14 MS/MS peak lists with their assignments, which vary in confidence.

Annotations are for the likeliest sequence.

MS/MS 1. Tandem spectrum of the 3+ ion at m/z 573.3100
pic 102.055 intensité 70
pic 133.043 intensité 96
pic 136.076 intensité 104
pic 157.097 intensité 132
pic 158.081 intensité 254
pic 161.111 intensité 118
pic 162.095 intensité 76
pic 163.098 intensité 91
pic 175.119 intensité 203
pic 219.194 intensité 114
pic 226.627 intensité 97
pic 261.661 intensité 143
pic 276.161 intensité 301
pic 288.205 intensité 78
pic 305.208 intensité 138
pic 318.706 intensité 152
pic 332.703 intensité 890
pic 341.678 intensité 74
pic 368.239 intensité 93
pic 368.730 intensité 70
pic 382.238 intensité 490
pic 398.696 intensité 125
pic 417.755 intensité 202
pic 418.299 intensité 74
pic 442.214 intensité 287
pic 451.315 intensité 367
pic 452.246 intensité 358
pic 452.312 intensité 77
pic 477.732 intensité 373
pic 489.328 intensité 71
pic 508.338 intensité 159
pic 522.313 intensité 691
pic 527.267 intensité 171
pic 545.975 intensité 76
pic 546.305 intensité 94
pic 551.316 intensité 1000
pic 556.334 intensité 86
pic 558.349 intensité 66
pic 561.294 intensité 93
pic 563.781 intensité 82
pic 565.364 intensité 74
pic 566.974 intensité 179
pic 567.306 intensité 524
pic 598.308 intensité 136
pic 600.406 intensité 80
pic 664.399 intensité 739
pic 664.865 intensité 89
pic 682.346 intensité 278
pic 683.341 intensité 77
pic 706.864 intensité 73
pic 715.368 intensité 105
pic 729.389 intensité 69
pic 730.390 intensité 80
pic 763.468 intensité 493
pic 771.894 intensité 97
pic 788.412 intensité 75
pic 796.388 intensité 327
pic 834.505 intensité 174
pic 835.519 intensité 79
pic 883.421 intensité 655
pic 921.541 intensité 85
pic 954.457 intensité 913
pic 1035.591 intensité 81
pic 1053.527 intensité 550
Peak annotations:
* 133.043 = imm C(cam)
* 175.119 = y1
* 261.661 = y4++
* 288.205 = y2
* 341.678 = y5++
* 398.696 = y6++
* 442.214 = y7++
* 452.246 = b1
* 477.732 = y8++
* 522.313 = y4
* 527.267 = y9++
* 551.316 = b2
* 566.974 = parent-H2O+++
* 567.306 = parent-NH3+++
* 600.406 = b3-CH4SO
* 664.399 = b3
* 682.346 = y5
* 715.368 = b10++
* 763.468 = b4
* 796.388 = y6
* 834.505 = b5
* 883.421 = y7
* 921.541 = b6
* 954.457 = y8
* 1053.527 = y9
Leading candidate: [+304.2054]-M[+15.9949]VLVASNC[+57.0215]PHLR via the M+1 peak
Confidence: 90%

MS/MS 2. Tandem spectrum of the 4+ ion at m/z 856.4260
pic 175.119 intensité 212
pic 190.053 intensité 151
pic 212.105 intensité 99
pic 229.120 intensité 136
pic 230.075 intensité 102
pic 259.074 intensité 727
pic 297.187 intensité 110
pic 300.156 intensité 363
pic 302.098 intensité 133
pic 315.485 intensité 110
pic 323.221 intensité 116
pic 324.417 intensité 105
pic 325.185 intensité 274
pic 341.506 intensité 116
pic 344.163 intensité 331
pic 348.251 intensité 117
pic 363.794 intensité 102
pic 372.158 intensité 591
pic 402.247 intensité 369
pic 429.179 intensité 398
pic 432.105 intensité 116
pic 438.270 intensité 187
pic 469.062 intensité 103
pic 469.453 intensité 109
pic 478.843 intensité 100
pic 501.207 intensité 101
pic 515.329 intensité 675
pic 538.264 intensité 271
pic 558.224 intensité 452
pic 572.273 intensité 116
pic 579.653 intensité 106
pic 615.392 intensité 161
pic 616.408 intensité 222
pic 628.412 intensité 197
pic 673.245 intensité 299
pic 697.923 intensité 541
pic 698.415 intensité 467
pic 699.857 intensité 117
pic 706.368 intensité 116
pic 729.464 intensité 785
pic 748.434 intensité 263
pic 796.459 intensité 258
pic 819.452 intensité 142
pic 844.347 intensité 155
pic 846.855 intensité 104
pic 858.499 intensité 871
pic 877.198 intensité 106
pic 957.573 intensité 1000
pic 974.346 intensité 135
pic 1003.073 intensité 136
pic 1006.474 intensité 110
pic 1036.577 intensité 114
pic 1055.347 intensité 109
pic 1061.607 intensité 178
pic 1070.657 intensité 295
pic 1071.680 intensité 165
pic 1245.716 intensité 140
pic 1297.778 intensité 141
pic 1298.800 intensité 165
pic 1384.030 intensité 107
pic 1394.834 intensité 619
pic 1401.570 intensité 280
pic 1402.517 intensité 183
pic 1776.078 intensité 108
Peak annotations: -
Leading candidate: no peptide assigned

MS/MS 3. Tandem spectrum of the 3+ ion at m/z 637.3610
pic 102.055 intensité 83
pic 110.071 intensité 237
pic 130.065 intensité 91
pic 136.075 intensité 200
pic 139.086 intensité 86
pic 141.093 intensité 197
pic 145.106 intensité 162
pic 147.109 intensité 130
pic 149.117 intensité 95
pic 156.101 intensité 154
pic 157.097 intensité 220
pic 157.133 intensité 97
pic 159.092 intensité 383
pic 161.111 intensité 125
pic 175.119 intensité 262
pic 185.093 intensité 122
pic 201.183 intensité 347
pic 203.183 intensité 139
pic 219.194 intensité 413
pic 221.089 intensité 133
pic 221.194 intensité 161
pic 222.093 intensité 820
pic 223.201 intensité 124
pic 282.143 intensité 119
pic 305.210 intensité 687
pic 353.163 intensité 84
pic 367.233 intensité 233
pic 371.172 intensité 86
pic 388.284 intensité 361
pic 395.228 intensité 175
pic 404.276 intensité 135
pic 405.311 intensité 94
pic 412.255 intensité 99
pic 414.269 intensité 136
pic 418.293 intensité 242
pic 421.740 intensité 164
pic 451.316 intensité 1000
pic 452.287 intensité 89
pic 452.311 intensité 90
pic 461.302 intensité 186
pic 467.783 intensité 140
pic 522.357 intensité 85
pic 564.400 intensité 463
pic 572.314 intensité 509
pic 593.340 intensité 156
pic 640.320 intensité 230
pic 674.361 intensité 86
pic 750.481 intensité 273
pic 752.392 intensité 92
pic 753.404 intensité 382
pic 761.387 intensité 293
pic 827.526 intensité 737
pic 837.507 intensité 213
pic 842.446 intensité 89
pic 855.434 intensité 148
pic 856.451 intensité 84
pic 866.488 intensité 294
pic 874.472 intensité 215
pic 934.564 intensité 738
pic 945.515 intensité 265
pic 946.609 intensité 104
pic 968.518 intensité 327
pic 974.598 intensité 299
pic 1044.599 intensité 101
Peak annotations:
* 136.075 = imm Y
* 175.119 = y1
* 305.210 = intact tag
* 640.320 = b3
* 674.361 = y6
* 753.404 = b4
* 761.387 = y7
* 856.451 = y8-H2O
* 866.488 = b5
* 874.472 = y8
* 945.515 = y9
* 1044.599 = y10
Leading candidate: [+304.2054]-GYDLIVALSNGQISR
Confidence: 90%

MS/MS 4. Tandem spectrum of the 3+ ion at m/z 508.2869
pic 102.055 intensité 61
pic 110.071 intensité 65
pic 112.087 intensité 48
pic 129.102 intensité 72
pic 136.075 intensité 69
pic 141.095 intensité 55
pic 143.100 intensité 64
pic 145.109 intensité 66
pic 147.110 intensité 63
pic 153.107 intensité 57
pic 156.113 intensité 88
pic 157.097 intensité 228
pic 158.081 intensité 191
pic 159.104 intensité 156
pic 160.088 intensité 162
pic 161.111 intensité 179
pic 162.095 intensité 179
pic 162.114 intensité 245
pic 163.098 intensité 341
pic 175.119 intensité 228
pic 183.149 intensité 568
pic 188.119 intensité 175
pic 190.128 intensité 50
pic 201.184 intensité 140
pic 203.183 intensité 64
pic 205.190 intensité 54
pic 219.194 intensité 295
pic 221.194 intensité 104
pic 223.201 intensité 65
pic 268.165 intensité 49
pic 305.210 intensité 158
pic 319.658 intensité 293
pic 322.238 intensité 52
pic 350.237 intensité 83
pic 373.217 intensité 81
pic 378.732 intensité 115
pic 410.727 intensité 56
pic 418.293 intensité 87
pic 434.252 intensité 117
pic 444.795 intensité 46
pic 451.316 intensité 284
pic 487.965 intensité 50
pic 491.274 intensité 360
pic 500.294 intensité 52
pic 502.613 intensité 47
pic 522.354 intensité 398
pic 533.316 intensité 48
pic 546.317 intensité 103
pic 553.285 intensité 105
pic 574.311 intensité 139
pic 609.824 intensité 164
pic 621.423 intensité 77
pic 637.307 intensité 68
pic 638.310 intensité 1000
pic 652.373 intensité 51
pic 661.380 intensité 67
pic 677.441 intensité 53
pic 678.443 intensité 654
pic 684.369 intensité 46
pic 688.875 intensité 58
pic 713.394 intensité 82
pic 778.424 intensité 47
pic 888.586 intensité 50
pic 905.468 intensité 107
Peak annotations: -
Leading candidate: no confident match

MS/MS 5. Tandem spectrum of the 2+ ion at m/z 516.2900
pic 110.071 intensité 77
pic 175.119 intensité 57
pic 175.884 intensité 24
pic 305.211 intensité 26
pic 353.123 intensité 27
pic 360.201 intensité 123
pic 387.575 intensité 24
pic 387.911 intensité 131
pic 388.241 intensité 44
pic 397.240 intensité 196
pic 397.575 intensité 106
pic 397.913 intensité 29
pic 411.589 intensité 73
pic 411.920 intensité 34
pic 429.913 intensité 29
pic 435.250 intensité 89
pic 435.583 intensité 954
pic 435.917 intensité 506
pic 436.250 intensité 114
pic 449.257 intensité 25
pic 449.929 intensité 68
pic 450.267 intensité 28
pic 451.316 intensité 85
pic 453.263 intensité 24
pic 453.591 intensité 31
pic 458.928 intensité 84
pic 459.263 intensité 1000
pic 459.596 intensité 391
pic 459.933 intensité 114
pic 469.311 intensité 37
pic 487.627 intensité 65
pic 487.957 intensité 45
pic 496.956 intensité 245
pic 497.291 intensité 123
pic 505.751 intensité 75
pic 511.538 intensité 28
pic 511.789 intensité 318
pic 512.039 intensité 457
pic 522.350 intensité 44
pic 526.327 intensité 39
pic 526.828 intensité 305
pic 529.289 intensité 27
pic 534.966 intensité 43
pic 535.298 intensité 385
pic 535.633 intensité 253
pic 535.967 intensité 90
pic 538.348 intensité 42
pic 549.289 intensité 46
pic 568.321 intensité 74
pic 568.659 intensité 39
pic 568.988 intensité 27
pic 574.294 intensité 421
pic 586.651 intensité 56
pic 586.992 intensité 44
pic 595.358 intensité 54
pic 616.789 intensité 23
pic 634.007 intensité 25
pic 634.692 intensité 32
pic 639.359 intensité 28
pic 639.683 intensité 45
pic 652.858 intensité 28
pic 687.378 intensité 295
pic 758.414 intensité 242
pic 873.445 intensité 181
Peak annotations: -
Leading candidate: no reliable match

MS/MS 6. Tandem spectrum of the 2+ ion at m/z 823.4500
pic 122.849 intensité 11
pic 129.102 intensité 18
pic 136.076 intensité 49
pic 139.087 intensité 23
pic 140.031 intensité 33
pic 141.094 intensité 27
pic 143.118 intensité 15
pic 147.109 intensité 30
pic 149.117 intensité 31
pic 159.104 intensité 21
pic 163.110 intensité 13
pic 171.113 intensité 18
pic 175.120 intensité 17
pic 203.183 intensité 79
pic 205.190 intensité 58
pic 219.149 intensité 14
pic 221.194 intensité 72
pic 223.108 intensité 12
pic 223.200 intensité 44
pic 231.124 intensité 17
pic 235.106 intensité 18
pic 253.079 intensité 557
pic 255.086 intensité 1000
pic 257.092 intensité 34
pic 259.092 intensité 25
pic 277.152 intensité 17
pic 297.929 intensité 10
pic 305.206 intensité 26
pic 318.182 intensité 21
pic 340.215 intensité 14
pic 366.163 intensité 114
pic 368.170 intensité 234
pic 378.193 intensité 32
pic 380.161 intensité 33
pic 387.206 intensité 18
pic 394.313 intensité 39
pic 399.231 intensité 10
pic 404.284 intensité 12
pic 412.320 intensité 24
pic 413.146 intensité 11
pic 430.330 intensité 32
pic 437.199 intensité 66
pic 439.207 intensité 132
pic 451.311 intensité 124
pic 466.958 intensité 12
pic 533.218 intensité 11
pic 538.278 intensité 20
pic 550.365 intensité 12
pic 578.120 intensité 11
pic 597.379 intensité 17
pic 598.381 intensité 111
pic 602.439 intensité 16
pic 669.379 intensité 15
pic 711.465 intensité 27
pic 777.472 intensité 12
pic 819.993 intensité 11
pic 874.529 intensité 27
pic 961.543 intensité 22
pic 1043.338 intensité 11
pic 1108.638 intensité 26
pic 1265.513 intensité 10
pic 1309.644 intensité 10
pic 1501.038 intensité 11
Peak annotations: -
Leading candidate: not identified

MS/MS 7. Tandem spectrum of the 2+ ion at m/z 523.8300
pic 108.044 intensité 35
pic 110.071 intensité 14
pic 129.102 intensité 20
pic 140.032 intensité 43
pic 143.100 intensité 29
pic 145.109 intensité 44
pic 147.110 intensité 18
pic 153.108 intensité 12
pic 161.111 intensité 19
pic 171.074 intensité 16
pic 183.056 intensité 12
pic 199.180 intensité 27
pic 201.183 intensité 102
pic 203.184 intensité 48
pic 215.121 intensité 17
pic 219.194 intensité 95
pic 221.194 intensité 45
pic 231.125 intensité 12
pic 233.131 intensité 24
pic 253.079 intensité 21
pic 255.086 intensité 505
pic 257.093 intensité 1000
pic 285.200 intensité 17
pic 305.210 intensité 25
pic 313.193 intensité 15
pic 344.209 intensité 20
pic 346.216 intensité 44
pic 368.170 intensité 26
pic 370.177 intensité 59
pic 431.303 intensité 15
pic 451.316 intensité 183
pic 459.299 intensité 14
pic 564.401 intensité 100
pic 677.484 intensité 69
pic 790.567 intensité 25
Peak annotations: -
Leading candidate: not identified

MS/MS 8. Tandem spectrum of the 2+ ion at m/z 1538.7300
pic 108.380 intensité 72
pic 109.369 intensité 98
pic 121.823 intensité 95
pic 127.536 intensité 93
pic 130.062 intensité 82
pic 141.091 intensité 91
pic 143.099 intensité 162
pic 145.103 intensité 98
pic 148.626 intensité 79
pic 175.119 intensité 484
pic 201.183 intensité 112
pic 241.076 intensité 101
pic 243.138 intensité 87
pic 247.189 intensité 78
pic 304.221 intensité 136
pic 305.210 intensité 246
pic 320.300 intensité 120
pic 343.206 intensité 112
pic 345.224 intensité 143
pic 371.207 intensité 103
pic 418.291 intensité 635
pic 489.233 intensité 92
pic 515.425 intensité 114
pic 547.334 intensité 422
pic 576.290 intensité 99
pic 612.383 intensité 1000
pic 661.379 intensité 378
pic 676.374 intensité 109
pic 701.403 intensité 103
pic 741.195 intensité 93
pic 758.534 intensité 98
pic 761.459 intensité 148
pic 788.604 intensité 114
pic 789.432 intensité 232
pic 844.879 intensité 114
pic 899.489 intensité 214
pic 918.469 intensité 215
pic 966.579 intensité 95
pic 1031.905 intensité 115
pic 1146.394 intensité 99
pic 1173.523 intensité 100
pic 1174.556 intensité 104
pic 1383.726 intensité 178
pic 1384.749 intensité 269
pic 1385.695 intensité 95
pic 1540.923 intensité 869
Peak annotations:
* 175.119 = y1
* 305.210 = intact tag
* 345.224 = y3
* 418.291 = b1
* 547.334 = b2
* 661.379 = b3
* 676.374 = y6
* 789.432 = b4
* 899.489 = y9-CH4SO
* 918.469 = b5
* 1383.726 = y13-CH4SO
Leading candidate: [+304.2054]-IENQEGM[+15.9949]DNYDEILEATDAIM[+15.9949]VAR
Confidence: 80%

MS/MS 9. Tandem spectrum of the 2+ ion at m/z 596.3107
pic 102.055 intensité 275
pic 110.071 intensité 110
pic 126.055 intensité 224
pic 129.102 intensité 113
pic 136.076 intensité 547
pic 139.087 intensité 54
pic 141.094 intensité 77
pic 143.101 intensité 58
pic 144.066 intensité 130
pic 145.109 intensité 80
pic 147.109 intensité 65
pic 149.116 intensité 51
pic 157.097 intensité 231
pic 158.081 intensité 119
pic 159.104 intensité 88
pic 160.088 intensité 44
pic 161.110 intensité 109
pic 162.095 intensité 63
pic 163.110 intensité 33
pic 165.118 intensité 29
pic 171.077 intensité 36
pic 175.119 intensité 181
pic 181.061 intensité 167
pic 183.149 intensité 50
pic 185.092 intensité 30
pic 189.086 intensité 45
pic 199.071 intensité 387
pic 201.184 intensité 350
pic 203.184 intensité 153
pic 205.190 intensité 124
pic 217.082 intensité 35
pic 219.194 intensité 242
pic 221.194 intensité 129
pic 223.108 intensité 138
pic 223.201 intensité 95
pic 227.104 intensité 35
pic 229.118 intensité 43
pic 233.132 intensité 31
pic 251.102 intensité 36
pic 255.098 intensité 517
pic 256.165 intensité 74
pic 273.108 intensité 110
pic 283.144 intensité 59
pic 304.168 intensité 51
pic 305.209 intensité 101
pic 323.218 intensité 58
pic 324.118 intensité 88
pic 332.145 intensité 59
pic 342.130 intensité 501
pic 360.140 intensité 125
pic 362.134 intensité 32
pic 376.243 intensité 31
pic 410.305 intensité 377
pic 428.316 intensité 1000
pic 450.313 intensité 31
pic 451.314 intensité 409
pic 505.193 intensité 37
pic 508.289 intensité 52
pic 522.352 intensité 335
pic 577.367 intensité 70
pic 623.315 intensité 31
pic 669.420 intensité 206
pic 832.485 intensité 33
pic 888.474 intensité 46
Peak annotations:
* 102.055 = imm E
* 136.076 = imm Y
* 144.066 = b1
* 255.098 = b2-H2O
* 273.108 = b2
* 332.145 = a3
* 342.130 = b3-H2O
* 360.140 = b3
* 451.314 = y1
* 505.193 = b4-H2O
* 522.352 = y2
* 669.420 = y3
* 832.485 = y4
Leading candidate: [+42.0106]-TESYFAK[+304.2054]
Confidence: 90%

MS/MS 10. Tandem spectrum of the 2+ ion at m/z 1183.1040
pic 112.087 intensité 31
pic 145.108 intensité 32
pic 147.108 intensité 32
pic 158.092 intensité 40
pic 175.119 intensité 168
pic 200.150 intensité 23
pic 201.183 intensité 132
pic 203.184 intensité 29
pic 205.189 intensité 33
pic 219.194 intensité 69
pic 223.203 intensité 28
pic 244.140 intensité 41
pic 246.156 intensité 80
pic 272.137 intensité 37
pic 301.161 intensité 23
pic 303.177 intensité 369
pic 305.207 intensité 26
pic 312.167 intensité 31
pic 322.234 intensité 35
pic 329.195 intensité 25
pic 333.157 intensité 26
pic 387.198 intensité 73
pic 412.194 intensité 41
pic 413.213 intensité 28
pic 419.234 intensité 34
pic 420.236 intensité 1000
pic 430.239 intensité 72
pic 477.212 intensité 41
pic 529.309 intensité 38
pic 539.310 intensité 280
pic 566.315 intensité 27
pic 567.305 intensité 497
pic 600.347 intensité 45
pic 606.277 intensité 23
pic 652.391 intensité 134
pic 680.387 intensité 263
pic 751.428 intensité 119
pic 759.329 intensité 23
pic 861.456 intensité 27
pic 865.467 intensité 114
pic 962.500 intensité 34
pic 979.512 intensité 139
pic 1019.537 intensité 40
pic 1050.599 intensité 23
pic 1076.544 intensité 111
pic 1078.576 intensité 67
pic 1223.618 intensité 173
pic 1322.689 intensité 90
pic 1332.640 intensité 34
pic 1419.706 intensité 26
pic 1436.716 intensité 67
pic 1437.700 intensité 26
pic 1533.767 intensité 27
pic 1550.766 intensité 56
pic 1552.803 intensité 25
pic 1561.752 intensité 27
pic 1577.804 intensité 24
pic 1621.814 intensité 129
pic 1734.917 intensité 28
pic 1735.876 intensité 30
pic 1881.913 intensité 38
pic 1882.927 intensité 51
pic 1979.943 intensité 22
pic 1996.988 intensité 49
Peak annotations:
* 112.087 = imm R-NH3
* 158.092 = y1-NH3
* 175.119 = y1
* 246.156 = y2
* 413.213 = IANN internal
* 420.236 = b1
* 430.239 = y4-CH4SO
* 477.212 = y4-NH3
* 529.309 = y5-CH4SO
* 539.310 = a2
* 567.305 = b2
* 600.347 = y6-CH4SO
* 652.391 = a3
* 680.387 = b3
* 751.428 = b4
* 861.456 = y8-CH4SO
* 865.467 = b5
* 962.500 = y9-CH4SO
* 979.512 = b6
* 1076.544 = y11-CH4SO
* 1078.576 = b7
* 1223.618 = y12-CH4SO
* 1436.716 = y14-CH4SO
* 1550.766 = y15-CH4SO
Leading candidate: [+304.2054]-DFIANNVFGGTNFAVTM[+15.9949]AR
Confidence: 95%

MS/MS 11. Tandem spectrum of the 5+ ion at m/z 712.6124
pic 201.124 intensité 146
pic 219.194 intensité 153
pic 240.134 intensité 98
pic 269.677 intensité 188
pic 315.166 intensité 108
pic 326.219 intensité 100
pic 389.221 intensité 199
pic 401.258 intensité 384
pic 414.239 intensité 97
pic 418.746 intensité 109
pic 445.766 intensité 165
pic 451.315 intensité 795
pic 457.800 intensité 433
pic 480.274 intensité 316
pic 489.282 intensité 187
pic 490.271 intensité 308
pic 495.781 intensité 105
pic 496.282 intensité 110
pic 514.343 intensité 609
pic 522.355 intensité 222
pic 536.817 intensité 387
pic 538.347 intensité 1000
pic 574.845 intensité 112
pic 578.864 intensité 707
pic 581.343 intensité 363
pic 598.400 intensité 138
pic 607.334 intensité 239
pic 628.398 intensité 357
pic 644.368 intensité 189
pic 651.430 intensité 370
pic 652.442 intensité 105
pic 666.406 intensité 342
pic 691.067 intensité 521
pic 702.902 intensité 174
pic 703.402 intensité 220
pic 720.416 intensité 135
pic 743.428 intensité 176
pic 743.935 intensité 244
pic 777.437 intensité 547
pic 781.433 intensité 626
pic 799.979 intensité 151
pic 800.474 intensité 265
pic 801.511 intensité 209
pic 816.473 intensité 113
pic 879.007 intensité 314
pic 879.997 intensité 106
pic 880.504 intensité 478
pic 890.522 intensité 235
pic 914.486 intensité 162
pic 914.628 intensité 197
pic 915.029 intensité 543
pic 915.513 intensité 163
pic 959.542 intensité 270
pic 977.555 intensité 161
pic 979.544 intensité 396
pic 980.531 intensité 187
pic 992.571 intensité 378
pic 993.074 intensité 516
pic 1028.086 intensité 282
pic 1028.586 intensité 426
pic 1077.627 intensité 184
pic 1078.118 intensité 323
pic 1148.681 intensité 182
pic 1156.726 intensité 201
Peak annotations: -
Leading candidate: no confident match

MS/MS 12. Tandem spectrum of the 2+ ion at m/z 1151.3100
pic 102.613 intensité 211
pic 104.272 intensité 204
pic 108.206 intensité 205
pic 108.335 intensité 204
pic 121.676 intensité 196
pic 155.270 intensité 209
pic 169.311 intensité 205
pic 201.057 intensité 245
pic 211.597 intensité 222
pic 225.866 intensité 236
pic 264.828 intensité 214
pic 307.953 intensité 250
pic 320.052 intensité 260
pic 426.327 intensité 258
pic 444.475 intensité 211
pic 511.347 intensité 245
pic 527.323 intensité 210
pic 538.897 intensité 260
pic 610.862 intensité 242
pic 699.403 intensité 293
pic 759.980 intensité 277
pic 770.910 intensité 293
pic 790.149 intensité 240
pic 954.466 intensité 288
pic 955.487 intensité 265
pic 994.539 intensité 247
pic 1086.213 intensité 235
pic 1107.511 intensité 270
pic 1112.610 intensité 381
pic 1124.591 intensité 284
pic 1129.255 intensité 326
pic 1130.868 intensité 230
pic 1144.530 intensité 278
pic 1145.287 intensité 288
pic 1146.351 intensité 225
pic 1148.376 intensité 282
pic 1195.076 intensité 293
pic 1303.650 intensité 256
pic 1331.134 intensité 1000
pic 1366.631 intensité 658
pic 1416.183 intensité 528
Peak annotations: -
Leading candidate: no peptide assigned

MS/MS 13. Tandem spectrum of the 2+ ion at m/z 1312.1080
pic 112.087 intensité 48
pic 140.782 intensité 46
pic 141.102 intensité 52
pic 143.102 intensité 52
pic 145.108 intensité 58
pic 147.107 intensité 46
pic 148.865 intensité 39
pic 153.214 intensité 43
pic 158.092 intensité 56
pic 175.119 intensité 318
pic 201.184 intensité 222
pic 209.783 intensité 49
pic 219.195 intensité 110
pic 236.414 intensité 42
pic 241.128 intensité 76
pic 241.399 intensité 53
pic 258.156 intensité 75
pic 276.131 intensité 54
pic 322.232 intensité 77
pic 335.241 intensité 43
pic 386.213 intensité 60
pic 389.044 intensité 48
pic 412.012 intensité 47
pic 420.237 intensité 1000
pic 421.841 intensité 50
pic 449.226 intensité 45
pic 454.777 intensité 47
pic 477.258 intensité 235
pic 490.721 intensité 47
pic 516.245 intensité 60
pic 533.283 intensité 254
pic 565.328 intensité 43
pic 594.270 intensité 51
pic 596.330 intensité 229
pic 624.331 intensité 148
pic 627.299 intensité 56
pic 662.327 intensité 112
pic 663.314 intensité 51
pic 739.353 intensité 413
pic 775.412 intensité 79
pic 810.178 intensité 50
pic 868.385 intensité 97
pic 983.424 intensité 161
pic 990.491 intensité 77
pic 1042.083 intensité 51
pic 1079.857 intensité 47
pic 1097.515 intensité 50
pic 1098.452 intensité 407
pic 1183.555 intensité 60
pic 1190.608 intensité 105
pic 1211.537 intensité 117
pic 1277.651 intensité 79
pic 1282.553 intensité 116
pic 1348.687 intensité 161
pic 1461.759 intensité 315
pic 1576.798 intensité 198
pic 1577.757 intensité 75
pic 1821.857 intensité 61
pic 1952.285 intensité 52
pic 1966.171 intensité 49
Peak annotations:
* 112.087 = imm R-NH3
* 158.092 = y1-NH3
* 175.119 = y1
* 258.156 = y2-CH4SO
* 276.131 = FQ internal
* 386.213 = y3-CH4SO
* 420.237 = b1
* 477.258 = b2
* 533.283 = y4-CH4SO
* 596.330 = a3
* 624.331 = b3
* 662.327 = y11-H2O++
* 739.353 = b4
* 775.412 = y6-CH4SO
* 868.385 = b5
* 983.424 = b6
* 990.491 = y8-CH4SO
* 1098.452 = b7
* 1190.608 = y10-CH4SO
* 1211.537 = b8
* 1277.651 = y11-CH4SO
* 1282.553 = b9
* 1348.687 = y12-CH4SO
* 1461.759 = y13-CH4SO
* 1576.798 = y14-CH4SO
Leading candidate: [+304.2054]-DGFDEDDIASSLNTIEFQM[+15.9949]R
Confidence: 98%

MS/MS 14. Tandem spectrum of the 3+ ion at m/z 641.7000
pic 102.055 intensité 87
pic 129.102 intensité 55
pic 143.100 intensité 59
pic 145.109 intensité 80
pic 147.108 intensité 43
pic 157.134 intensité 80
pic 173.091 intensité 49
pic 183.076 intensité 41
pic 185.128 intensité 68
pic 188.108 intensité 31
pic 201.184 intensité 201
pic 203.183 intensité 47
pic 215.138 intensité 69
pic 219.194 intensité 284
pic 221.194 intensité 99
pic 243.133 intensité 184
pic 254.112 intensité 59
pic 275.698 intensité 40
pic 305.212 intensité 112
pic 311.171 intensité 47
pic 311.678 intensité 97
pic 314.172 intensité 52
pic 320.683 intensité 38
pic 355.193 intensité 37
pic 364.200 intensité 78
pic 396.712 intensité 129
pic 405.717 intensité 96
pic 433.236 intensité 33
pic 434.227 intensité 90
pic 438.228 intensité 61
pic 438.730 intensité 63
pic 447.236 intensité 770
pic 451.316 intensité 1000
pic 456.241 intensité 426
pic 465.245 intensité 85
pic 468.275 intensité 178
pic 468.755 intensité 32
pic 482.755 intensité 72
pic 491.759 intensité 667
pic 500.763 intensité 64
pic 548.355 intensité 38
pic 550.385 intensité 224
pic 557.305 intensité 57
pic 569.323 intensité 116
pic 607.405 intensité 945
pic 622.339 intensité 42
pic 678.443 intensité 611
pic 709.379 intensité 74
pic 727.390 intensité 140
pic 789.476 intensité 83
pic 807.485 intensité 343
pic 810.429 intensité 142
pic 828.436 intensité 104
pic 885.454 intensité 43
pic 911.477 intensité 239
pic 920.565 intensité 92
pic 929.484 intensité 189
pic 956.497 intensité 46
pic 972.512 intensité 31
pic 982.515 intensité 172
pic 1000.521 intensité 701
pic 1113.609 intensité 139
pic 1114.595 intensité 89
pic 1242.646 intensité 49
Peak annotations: -
Leading candidate: not identified

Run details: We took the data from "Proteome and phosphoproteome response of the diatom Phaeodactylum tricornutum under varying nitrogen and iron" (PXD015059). The biological source of the sample is Phaeodactylum tricornutum. The peptides result from digestion with trypsin. MS/MS acquired on LTQ Orbitrap Velos.